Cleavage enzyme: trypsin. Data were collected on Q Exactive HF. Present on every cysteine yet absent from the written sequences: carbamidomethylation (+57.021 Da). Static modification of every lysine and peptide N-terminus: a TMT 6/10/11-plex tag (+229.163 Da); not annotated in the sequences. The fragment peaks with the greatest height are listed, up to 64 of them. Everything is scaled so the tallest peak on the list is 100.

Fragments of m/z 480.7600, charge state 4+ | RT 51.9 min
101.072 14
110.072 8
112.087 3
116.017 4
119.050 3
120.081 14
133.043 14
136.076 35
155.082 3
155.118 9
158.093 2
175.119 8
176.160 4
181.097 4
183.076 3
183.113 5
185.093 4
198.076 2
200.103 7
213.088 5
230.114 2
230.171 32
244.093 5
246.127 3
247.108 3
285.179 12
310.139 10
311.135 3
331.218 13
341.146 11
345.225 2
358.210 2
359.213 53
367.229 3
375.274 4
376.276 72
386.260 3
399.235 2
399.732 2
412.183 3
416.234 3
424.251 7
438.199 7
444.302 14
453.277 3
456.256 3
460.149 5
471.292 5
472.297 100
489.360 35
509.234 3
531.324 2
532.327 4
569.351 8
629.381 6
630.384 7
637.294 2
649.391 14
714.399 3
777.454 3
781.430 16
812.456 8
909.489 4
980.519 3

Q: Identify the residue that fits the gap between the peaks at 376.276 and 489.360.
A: Observed difference: 113.084. Matching residue: leucine or isoleucine (L/I). Residue mass: 113.084.

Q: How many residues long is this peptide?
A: Peptide length = 12 residues.

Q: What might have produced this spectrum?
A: ELPPDQAQYCIK [probable, 90%]

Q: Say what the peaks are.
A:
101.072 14 imm. Q
110.072 8 ?
112.087 3 ?
116.017 4 ?
119.050 3 ?
120.081 14 ?
133.043 14 imm. C(cam)
136.076 35 imm. Y
155.082 3 ?
155.118 9 ?
158.093 2 ?
175.119 8 ?
176.160 4 ?
181.097 4 ?
183.076 3 ?
183.113 5 ?
185.093 4 internal PD-CO
198.076 2 ?
200.103 7 internal QA
213.088 5 internal PD
230.114 2 ?
230.171 32 intact tag
244.093 5 internal DQ
246.127 3 ?
247.108 3 ?
285.179 12 ?
310.139 10 internal PPD
311.135 3 ?
331.218 13 a1
341.146 11 internal PDQ
345.225 2 ?
358.210 2 ?
359.213 53 b1
367.229 3 ?
375.274 4 ?
376.276 72 y1
386.260 3 ?
399.235 2 ?
399.732 2 ?
412.183 3 internal PDQA
416.234 3 ?
424.251 7 ?
438.199 7 internal PPDQ
444.302 14 a2
453.277 3 ?
456.256 3 ?
460.149 5 ?
471.292 5 ?
472.297 100 b2
489.360 35 y2
509.234 3 internal PPDQA
531.324 2 ?
532.327 4 ?
569.351 8 b3
629.381 6 ?
630.384 7 ?
637.294 2 internal PPDQAQ
649.391 14 y3
714.399 3 ?
777.454 3 ?
781.430 16 b5
812.456 8 y4
909.489 4 b6
980.519 3 b7

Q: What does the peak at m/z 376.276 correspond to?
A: The annotation at m/z 376.276 is y1, which stands for the last residue (K), charge 1+.

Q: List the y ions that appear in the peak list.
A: y1, y2, y3 and y4.

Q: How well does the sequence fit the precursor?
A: The calculated m/z is 480.7630, so the error is -6.2 ppm.

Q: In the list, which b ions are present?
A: b1, b2, b3, b5, b6 and b7.